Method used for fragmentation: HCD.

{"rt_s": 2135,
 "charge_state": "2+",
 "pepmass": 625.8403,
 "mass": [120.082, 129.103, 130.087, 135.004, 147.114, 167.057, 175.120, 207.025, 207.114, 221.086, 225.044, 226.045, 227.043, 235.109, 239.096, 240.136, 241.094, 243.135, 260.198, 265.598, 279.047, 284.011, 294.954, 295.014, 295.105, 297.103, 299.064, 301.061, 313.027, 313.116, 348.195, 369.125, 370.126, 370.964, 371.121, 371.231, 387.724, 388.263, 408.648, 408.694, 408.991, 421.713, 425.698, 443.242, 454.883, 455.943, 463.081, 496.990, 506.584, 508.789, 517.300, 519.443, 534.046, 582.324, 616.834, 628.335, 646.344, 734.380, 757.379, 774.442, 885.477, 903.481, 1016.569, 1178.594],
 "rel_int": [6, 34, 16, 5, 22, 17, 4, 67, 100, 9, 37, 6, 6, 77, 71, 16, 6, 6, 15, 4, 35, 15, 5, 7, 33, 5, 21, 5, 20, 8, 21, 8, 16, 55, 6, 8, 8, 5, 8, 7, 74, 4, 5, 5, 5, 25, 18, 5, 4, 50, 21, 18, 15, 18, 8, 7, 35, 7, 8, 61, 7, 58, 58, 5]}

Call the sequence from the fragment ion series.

In neutral form, the 2+ precursor at m/z 625.8403 has a mass of 1249.666 Da.

y-ion ladder, read starting at the C-terminus, from H2O plus a proton (19.018):
y1 147.114: +128.096 = K
y2 260.198: +113.084 = L/I
y3 388.263: +128.065 = Q
y4 517.300: +129.037 = E
y5 646.344: +129.044 = E
y6 774.442: +128.098 = K
y7 903.481: +129.039 = E
y8 1016.569: +113.088 = L/I
Remaining mass between the last y ion and MH+: 234.10 = a gap consistent with A + Y, or F + S, or H + P

b series, reading in from the N-terminus, initial value a proton (1.007):
b2 235.109: +234.102 = a gap consistent with A + Y, or F + S, or H + P
b3 348.195: +113.086 = L/I
b 734.380: +386.185 = residues not identified by this step

Sequence with mass gaps: [234.102]LEKEEQLK. L stands for leucine or isoleucine, which have the same mass.

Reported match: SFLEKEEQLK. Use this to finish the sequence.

234.102 Da is SF, whose residues add up to 234.100.
Calculated mass 1249.655 Da; observed 1249.666 Da.

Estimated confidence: confident, 99%
Interpreted peaks:
120.082	F immonium
129.103	y(1)-18
130.087	y(1)-17
147.114	y(1)
207.114	a(2)
235.109	b(2)
243.135	LE internal
260.198	y(2)
348.195	b(3)
371.231	y(3)-17
387.724	y(6)^2+
388.263	y(3)
443.242	y(7)-18^2+
508.789	y(8)^2+
517.300	y(4)
582.324	y(9)^2+
616.834	p-18^2+
628.335	y(5)-18
646.344	y(5)
734.380	b(6)
774.442	y(6)
885.477	y(7)-18
903.481	y(7)
1016.569	y(8)